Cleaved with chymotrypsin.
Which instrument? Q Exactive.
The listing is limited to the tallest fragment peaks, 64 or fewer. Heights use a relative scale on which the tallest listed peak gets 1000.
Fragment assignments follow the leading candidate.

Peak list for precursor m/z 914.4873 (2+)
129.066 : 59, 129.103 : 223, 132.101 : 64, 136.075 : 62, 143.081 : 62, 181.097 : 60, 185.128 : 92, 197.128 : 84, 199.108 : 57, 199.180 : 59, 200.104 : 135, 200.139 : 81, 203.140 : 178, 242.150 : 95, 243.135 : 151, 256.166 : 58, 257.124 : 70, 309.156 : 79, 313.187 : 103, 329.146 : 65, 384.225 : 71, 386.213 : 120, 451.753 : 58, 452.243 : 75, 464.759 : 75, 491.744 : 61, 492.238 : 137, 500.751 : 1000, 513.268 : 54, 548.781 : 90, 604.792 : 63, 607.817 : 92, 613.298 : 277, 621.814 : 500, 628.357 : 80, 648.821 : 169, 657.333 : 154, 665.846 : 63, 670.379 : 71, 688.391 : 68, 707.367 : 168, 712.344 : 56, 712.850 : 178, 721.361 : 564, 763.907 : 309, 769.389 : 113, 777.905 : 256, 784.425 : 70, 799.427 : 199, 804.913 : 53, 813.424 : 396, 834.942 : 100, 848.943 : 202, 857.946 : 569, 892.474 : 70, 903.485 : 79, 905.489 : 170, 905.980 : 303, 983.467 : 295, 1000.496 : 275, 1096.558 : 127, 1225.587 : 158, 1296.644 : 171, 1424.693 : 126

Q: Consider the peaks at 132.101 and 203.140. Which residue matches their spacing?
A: The spacing of 71.039 matches alanine (A), whose residue mass is 71.037.

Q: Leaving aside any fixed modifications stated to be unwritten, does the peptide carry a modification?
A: No modifications to list.

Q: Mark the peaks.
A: 500.751 (b9^2+); 721.361 (b13^2+); 621.814 (b11^2+); 813.424 (b15^2+); 905.980 (prec-NH3^2+); 983.467 (b9-NH3); 613.298 (b11-NH3^2+); 1000.496 (b9); 777.905 (b14^2+); 848.943 (b16^2+); 712.850 (b13-NH3^2+); 203.140 (y2); 1296.644 (b12-NH3); 905.489 (prec-H2O^2+); 648.821 (b12-NH3^2+); 1225.587 (b11-NH3); 657.333 (b12^2+); 243.135 (internal-LE); 492.238 (b9-NH3^2+); 200.104 (internal-AQ); 1096.558 (b10-NH3); 1424.693 (b13-NH3); 386.213 (b4); 769.389 (b14-NH3^2+); 313.187 (internal-AQL); 242.150 (internal-QL); 185.128 (y2-H2O); 548.781 (b10-NH3^2+); 670.379 (b6); 384.225 (internal-AQLA); 784.425 (b7); 329.146 (internal-EAQ); 132.101 (y1); 143.081 (internal-AA); 491.744 (b9-H2O^2+); 256.166 (y3-H2O); 804.913 (b15-NH3^2+)

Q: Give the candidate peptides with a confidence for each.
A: ASARQRNTDLEAQLAAL
Certainty: almost certain

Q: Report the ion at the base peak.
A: The peak at m/z 500.751 is b9^2+: the first 9 residues (ASARQRNTD), charge 2+.

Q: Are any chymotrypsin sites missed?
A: 2 altogether: after L10 and L14.

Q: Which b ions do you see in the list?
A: b4, b6, b7, b9, b11, b12, b13, b14, b15 and b16.